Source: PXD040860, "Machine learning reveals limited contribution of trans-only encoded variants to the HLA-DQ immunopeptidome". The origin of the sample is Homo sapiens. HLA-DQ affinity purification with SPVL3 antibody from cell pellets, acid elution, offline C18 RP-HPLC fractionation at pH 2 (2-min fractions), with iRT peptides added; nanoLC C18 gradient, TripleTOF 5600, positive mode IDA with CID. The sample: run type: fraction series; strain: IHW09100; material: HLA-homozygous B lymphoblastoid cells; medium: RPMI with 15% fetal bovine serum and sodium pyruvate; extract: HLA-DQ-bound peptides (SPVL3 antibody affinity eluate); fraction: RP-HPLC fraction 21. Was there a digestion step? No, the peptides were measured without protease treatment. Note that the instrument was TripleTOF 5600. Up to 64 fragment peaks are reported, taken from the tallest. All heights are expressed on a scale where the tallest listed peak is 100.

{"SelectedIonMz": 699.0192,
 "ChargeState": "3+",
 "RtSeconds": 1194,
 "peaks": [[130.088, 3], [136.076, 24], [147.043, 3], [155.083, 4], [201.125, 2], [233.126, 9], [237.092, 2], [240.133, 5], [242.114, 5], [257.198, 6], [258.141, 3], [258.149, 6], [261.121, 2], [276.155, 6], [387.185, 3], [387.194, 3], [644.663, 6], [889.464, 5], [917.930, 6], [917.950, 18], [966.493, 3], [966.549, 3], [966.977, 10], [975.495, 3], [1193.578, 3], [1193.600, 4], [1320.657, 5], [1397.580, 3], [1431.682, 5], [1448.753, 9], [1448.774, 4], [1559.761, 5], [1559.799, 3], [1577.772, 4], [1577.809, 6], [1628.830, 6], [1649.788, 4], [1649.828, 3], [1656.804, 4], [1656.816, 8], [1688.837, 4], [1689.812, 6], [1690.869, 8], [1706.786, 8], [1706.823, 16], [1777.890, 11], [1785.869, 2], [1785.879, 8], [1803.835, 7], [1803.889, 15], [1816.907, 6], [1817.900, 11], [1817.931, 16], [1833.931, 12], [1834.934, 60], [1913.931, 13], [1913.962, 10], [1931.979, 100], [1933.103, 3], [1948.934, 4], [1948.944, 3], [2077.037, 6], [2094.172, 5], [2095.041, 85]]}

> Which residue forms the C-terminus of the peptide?
That is lysine (K).

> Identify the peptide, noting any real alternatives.
YPGSIEVRWFRNGQEEK
Assignment confidence: very high

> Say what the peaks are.
130.088 (y(1)-NH3+); 136.076 (immonium Y); 155.083 (internal-PG); 201.125 (internal-SI); 233.126 (a(2)+); 240.133 (internal-GSI-H2O); 242.114 (internal-PGS); 258.141 (y(2)-H2O+); 258.149 (internal-GSI); 261.121 (b(2)+); 276.155 (y(2)+); 387.185 (y(3)-H2O+); 644.663 (y(16)+++); 889.464 (y(14)++); 917.950 (y(15)++); 966.493 (y(16)++); 1193.578 (y(9)+); 1431.682 (y(11)-NH3+); 1448.753 (y(11)+); 1559.761 (y(12)-H2O+); 1577.772 (y(12)+); 1690.869 (b(14)+); 1777.890 (y(14)+); 1816.907 (y(15)-H2O+); 1817.900 (y(15)-NH3+); 1834.934 (y(15)+); 1913.962 (y(16)-H2O+); 1931.979 (y(16)+); 1948.934 (b(16)+); 2095.041 (precursor+)